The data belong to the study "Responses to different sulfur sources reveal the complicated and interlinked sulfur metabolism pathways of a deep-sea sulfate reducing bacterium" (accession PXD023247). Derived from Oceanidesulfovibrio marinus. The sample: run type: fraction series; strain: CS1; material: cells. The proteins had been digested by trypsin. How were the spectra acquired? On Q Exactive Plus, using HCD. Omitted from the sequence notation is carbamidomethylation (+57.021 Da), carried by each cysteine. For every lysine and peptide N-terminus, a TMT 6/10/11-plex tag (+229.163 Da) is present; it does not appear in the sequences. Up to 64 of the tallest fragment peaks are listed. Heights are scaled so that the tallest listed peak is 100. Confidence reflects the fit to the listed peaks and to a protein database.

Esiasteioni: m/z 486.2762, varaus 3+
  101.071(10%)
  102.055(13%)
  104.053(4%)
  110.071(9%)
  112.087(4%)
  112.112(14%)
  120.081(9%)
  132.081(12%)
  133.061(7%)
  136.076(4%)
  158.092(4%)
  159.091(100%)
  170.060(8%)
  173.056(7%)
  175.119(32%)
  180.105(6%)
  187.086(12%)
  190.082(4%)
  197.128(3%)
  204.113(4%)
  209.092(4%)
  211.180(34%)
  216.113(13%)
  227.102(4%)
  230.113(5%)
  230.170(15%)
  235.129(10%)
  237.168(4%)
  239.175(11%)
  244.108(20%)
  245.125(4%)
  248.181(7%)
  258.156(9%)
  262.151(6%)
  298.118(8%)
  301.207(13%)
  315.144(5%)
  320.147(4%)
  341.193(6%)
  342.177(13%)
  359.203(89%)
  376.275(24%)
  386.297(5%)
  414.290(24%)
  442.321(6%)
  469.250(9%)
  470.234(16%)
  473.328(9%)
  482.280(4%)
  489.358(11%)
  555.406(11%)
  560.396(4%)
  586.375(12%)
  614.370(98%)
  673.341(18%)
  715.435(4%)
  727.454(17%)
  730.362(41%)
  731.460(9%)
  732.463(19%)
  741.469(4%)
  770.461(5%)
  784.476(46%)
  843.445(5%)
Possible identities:
* AIAELGWQPSR (0.99)
Modifications: only the fixed ones | Precursor error: +2.1 ppm | Explained intensity: 69% | Cleavages seen: 8 of 10 | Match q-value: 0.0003 | Protein match: UDP-glucose 4-epimerase (galE, A0ABX6NNA8) | Protein positions: 299-309 | Species: Oceanidesulfovibrio marinus | Stretches of unproven order: A3-E4, W7-Q8
Peak labels:
175.119  y1
262.151  y2
359.203  y3
180.105  y3²⁺
673.341  y5
730.362  y6
843.445  y7
301.207  b1
414.290  b2
614.370  b4
727.454  b5
784.476  b6
158.092  y1-NH3
245.125  y2-NH3
341.193  y3-H2O
342.177  y3-NH3
469.250  y4-H2O
470.234  y4-NH3
235.129  y4-H2O²⁺
386.297  a2
586.375  a4
216.113  int(GW-CO)
244.108  int(GW)
315.144  int(WQ)
101.071  Q immonium
102.055  E immonium
112.087  R-NH3 immonium
159.091  W immonium
230.170  tag ion